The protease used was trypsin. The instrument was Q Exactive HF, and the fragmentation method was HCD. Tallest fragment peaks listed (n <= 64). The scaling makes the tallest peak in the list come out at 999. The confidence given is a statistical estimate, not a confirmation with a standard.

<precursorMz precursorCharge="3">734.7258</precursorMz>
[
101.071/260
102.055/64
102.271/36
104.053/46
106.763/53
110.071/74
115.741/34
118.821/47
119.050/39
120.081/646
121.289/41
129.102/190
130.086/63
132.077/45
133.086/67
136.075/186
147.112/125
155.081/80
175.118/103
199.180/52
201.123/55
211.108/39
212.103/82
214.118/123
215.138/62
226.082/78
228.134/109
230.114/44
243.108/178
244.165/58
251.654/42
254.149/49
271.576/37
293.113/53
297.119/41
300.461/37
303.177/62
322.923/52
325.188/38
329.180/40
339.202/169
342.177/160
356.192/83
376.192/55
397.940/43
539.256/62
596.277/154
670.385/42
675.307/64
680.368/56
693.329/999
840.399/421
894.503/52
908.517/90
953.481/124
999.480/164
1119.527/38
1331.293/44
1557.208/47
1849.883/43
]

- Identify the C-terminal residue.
  R (arginine).

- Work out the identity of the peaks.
  693.329: y7, 120.081: imm F, 840.399: y8, 101.071: imm Q, 136.075: imm Y, 243.108: int NQ, 339.202: int QPL, 342.177: b3, 596.277: y6, 953.481: y9, 214.118: b2, 228.134: int LN, 175.118: y1, 356.192: int LNQ, 212.103: int QT-H2O, 155.081: int PG, 215.138: int TI, 539.256: y5, 680.368: b6, 376.192: y4, 894.503: b8, 230.114: int QT

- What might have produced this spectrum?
  * VNQPLQTILNQLFPGYGSGR, 99%

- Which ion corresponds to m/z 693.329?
  m/z 693.329 represents y7, namely the last 7 residues (PGYGSGR), charge 1+.

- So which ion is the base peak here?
  The annotation at m/z 693.329 is y7, which stands for the last 7 residues (PGYGSGR), charge 1+.